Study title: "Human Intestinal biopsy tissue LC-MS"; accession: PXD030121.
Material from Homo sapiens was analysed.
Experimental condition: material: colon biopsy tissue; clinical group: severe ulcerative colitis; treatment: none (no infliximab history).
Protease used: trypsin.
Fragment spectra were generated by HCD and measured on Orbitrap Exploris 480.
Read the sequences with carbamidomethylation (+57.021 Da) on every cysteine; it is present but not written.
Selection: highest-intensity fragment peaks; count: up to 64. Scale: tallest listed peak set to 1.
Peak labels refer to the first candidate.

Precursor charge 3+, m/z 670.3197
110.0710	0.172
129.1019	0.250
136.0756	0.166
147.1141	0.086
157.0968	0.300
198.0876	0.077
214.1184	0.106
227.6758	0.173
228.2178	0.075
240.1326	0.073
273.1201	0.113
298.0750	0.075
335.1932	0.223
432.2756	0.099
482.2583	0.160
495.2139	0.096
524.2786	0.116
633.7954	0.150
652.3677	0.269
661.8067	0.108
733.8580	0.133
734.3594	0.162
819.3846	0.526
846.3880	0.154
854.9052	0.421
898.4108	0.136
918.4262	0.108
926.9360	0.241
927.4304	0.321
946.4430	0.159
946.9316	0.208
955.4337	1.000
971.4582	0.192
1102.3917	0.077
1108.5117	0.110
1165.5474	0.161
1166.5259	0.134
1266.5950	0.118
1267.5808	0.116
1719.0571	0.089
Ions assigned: 955.4337 is y19 2+, 819.3846 is y15 2+, 854.9052 is y16 2+, 927.4304 is y18 2+ isotope, 157.0968 is b2, 129.1019 is a2, 926.9360 is y18 2+, 335.1932 is y3, 946.9316 is y19-NH3 2+, 971.4582 is y8, 110.0710 is immonium H, 734.3594 is y13 2+ isotope, 1165.5474 is y10, 482.2583 is y4, 946.4430 is y19-H2O 2+, 846.3880 is y16-NH3 2+, 633.7954 is b14 2+, 898.4108 is y17 2+, 733.8580 is y13 2+, 1266.5950 is b14, 273.1201 is internal GGSA, 1108.5117 is y9, 918.4262 is y18-NH3 2+, 214.1184 is b3, 147.1141 is y1
Possible peptides: {"VGGSAGNSLTGHNNNFFSTK": "99%"}
PTMs: none
Chemical formula: C85H129N27O30
Precursor error: -1.3 ppm
Intensity explained: 77%
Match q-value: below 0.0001
Protein: Ficolin-1 (FCN1, O00602)
Location: 240-259
Observed mass: 2007.937 Da
Specificity: one end was not made by the enzyme
Order not fixed by the main ion series: G6-N7, S8-T10, N15-F16, S18-T19